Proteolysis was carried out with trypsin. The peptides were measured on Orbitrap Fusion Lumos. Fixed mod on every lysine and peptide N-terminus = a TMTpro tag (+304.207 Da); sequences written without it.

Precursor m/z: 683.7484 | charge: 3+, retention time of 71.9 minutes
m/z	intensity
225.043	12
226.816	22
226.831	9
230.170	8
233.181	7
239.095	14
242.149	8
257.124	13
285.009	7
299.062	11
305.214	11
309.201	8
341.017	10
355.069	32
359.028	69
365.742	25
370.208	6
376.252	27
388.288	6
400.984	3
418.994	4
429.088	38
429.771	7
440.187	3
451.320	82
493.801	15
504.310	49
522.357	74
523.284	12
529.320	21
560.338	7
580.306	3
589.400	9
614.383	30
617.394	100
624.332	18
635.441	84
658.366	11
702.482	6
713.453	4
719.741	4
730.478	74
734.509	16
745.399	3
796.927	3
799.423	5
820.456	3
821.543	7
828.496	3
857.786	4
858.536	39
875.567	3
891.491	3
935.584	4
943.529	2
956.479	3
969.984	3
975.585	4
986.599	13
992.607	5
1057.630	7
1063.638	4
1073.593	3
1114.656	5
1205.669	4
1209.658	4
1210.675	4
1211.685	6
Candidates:
#1 AQIIQQAGNSVLAK	99%
Modifications: only the fixed ones; Calculated monoisotopic mass: 2048.2239 Da; Matched intensity: 58%; Backbone bonds with an ion: 13 of 13; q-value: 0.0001; Observed mass: 2048.223 Da; Order not fixed by the main ion series: none
Fragment ions: 242.149 [internal QI], 257.124 [internal QQ], 305.214 [tag ion], 370.208 [internal IQQ], 376.252 [b1], 451.320 [y1], 504.310 [b2], 522.357 [y2], 589.400 [a3], 617.394 [b3], 635.441 [y3], 702.482 [a4], 713.453 [b4-NH3], 730.478 [b4], 734.509 [y4], 821.543 [y5], 828.496 [y13-H2O^2], 858.536 [b5], 935.584 [y6], 975.585 [y7-NH3], 986.599 [b6], 992.607 [y7], 1057.630 [b7], 1063.638 [y8], 1114.656 [b8]